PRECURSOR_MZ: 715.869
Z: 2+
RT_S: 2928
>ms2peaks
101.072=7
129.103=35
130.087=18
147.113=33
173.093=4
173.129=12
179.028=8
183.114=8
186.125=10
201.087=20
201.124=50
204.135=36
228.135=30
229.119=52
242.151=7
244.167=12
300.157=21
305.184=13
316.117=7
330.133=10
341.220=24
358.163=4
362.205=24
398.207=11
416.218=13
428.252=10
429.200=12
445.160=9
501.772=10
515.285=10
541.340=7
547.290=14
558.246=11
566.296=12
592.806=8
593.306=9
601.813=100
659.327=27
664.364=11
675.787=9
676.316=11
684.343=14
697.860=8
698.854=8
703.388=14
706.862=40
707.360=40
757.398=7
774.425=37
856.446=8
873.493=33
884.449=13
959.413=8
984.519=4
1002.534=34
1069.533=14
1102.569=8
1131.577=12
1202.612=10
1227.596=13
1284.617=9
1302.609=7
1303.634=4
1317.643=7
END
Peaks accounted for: 147.113 is y_1+ +K, 204.135 is y_2+ +G, 305.184 is y_3+ +T, 362.205 is y_4+ +G, 547.290 is y_6+ +GQ, 703.388 is y_7+ +R, 774.425 is y_8+ +A, 873.493 is y_9+ +V, 1002.534 is y_10+ +E, 501.772 is y_10++, 1131.577 is y_11+ +E, 566.296 is y_11++, 1202.612 is y_12+ +A, 601.813 is y_12++, 1317.643 is y_13+ +D, 659.327 is y_13++, 229.119 is b_2+ +LD, 300.157 is b_3+ +A, 429.200 is b_4+ +E, 558.246 is b_5+ +E, 884.449 is b_8+ +VAR, 1069.533 is b_10+ +GQ, 1227.596 is b_12+ +GT, 1284.617 is b_13+ +G, 129.103 is y_1-H2O+, 130.087 is y_1-NH3+, 186.125 is y_2-H2O+, 757.398 is y_8-NH3+, 984.519 is y_10-H2O+, 592.806 is y_12-H2O++, 201.124 is a_2+, 706.862 is precursor-H2O++, 707.360 is precursor-NH3++, 173.093 is AE-CO internal, 201.087 is AE internal, 316.117 is DAE internal, 330.133 is AEE internal, 358.163 is EEV internal, 445.160 is DAEE internal, 101.072 is Imm-Q, 593.306 is y_12-H2O++ isotope
Candidate sequences:
1. LDAEEVARGQGTGK 0.99
Modifications: none
Monoisotopic mass: 1429.7161 Da
Intensity explained: 77%
Backbone bonds with an ion: 12 of 13
Neutral mass: 1429.723 Da
Residues the ladder does not order: G9-Q10

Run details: The analysed material came from Homo sapiens. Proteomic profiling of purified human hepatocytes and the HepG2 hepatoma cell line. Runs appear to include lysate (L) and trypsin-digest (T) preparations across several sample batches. Experimental condition: method: Q Exactive, LC-MS/MS. The protease here was trypsin. Dissociation method: HCD.